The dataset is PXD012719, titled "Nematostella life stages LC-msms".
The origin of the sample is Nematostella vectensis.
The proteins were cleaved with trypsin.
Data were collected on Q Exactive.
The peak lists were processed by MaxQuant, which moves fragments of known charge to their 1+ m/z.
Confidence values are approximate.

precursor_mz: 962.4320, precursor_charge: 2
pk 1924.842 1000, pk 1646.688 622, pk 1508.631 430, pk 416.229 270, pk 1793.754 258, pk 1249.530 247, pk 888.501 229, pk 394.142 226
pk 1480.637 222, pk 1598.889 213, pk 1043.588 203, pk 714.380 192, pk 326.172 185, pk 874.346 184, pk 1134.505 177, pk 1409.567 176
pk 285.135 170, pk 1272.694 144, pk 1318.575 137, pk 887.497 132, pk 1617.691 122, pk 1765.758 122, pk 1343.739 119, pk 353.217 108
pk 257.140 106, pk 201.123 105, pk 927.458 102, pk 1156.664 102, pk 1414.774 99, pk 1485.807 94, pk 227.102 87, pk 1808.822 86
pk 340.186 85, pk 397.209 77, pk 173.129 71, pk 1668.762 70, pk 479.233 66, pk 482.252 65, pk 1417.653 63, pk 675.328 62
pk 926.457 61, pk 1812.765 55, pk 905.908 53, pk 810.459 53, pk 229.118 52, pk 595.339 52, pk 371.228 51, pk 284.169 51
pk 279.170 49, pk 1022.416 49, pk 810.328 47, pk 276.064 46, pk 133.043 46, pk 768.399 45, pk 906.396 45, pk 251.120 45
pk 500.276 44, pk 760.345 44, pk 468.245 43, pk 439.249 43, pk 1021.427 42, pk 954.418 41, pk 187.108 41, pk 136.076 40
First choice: DVGSRDEDFIDC[+57.0215]VHFI 0.99
Formula: C83H122N22O29S | Calculated monoisotopic mass: 1922.8469 Da | Precursor error: +1.3 ppm | Bonds covered: 8 of 15 | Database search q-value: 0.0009 | Protein match: Alanine--glyoxylate aminotransferase (NEMVEDRAFT_v1g170730, A7SHM7) | Residues: 73-88 | Observed mass: 1922.849 Da | Termini: one end was not made by the enzyme
Explained peaks:
pk 1924.842 1000 <n/a>, pk 1646.688 622 <n/a>, pk 1508.631 430 <b13>, pk 416.229 270 <y3>, pk 1793.754 258 <n/a>, pk 1249.530 247 <b11>, pk 888.501 229 <n/a>, pk 394.142 226 <n/a>
pk 1480.637 222 <a13>, pk 1598.889 213 <n/a>, pk 1043.588 203 <n/a>, pk 714.380 192 <n/a>, pk 326.172 185 <n/a>, pk 874.346 184 <b8>, pk 1134.505 177 <b10>, pk 1409.567 176 <b12>
pk 285.135 170 <n/a>, pk 1272.694 144 <n/a>, pk 1318.575 137 <n/a>, pk 887.497 132 <n/a>, pk 1617.691 122 <n/a>, pk 1765.758 122 <n/a>, pk 1343.739 119 <n/a>, pk 353.217 108 <n/a>
pk 257.140 106 <n/a>, pk 201.123 105 <n/a>, pk 927.458 102 <n/a>, pk 1156.664 102 <n/a>, pk 1414.774 99 <n/a>, pk 1485.807 94 <n/a>, pk 227.102 87 <n/a>, pk 1808.822 86 <y15>
pk 340.186 85 <n/a>, pk 397.209 77 <n/a>, pk 173.129 71 <n/a>, pk 1668.762 70 <n/a>, pk 479.233 66 <n/a>, pk 482.252 65 <n/a>, pk 1417.653 63 <n/a>, pk 675.328 62 <y5>
pk 926.457 61 <n/a>, pk 1812.765 55 <n/a>, pk 905.908 53 <n/a>, pk 810.459 53 <n/a>, pk 229.118 52 <n/a>, pk 595.339 52 <n/a>, pk 371.228 51 <n/a>, pk 284.169 51 <n/a>
pk 279.170 49 <y2>, pk 1022.416 49 <n/a>, pk 810.328 47 <n/a>, pk 276.064 46 <n/a>, pk 133.043 46 <C(cam) immonium>, pk 768.399 45 <n/a>, pk 906.396 45 <n/a>, pk 251.120 45 <n/a>
pk 500.276 44 <n/a>, pk 760.345 44 <n/a>, pk 468.245 43 <n/a>, pk 439.249 43 <n/a>, pk 1021.427 42 <b9>, pk 954.418 41 <n/a>, pk 187.108 41 <a2>, pk 136.076 40 <n/a>